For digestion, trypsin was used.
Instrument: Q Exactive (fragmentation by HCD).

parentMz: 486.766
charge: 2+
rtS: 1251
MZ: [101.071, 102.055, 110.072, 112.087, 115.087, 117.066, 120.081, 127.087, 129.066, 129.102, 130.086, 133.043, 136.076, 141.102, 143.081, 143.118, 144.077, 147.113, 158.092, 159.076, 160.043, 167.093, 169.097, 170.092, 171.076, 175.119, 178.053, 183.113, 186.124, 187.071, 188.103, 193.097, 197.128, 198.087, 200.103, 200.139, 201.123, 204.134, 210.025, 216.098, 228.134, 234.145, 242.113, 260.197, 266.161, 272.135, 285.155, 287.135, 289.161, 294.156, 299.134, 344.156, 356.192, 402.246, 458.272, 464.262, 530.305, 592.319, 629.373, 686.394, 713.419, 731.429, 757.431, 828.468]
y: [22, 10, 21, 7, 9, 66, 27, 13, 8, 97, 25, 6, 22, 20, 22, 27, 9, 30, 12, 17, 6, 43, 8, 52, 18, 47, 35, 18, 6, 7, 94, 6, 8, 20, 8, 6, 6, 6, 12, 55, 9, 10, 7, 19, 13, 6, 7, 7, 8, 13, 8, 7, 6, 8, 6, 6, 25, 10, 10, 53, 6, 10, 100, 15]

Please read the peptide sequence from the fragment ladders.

Charge 2+ and m/z 486.766 put the neutral mass of the precursor at 971.517 Da.

The y ions, taken from the C-terminus, build up from water plus a proton (19.018):
y1 175.119: +156.101 = R
y2 289.161: +114.042 = N
y3 402.246: +113.085 = L/I
y4 530.305: +128.059 = Q
y5 629.373: +99.068 = V
y6 686.394: +57.021 = G
y7 757.431: +71.037 = A
y8 828.468: +71.037 = A
Spacing between the final y ion and MH+: 144.06 = S with the terminal +57.02

b ladder from the N-terminus, baseline proton = 1.007:
b2 216.098: +215.091 = a gap that could be N + T, or Q + S
b3 287.135: +71.037 = A
b4 344.156: +57.021 = G

Match: [Carbamidomethyl]-SAAGVQINR, calculated mass 971.515 Da. The ladders do not distinguish L from I.

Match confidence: strong, 85%
Fragment assignments: 175.119 -> y1 | 289.161 -> y2 | 402.246 -> y3 | 530.305 -> y4 | 629.373 -> y5 | 686.394 -> y6 | 757.431 -> y7 | 828.468 -> y8 | 216.098 -> b2 | 287.135 -> b3 | 344.156 -> b4 | 158.092 -> y1-NH3 | 272.135 -> y2-NH3 | 198.087 -> b2-H2O | 117.066 -> a1 | 188.103 -> a2 | 115.087 -> int(AA-CO) | 129.066 -> int(AG) | 143.081 -> int(AA) | 200.103 -> int(AAG) | 200.139 -> int(VQ-CO) | 228.134 -> int(VQ) | 285.155 -> int(GVQ) | 356.192 -> int(QIN) | 101.071 -> immonium Q | 112.087 -> immonium R-NH3